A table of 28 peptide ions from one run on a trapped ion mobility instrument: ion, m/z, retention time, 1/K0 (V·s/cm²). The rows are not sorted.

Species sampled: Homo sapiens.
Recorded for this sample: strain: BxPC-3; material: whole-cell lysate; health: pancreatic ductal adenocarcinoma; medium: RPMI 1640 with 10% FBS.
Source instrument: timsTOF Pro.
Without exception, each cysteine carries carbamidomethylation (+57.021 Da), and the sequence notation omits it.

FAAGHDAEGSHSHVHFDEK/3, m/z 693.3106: 14.6 min, 1/K0 0.911
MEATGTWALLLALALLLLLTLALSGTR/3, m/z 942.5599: 59.1 min, 1/K0 1.198
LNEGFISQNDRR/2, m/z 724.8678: 21.0 min, 1/K0 1.016
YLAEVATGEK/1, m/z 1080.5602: 22.0 min, 1/K0 1.198
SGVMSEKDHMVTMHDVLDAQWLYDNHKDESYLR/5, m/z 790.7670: 39.8 min, 1/K0 0.980
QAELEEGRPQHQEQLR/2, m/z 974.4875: 15.6 min, 1/K0 1.162
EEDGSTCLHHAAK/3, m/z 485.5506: 7.8 min, 1/K0 0.770
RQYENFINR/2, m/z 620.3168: 20.0 min, 1/K0 0.928
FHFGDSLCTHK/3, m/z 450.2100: 22.5 min, 1/K0 0.761
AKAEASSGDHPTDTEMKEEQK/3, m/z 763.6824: 11.9 min, 1/K0 0.923
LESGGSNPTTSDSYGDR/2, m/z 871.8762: 18.0 min, 1/K0 1.039
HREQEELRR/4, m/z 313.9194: 7.2 min, 1/K0 0.660
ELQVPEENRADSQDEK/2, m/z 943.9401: 20.2 min, 1/K0 1.122
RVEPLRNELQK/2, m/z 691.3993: 16.0 min, 1/K0 1.000
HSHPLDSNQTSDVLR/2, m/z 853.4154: 18.0 min, 1/K0 1.084
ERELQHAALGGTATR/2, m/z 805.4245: 15.5 min, 1/K0 1.037
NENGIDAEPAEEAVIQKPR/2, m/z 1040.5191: 27.5 min, 1/K0 1.176
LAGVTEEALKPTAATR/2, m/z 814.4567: 25.6 min, 1/K0 1.103
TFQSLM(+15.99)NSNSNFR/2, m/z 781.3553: 20.1 min, 1/K0 1.080
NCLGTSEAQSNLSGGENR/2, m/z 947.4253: 21.5 min, 1/K0 1.094
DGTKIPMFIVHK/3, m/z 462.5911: 31.3 min, 1/K0 0.779
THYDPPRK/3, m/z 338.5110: 9.7 min, 1/K0 0.679
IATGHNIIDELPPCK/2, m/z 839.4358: 30.9 min, 1/K0 1.091
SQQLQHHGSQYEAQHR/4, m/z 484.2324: 7.5 min, 1/K0 0.791
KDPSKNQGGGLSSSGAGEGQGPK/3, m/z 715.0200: 12.4 min, 1/K0 0.904
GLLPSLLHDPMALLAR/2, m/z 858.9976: 53.6 min, 1/K0 1.166
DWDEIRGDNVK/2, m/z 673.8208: 25.3 min, 1/K0 0.950
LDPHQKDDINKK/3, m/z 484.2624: 7.6 min, 1/K0 0.765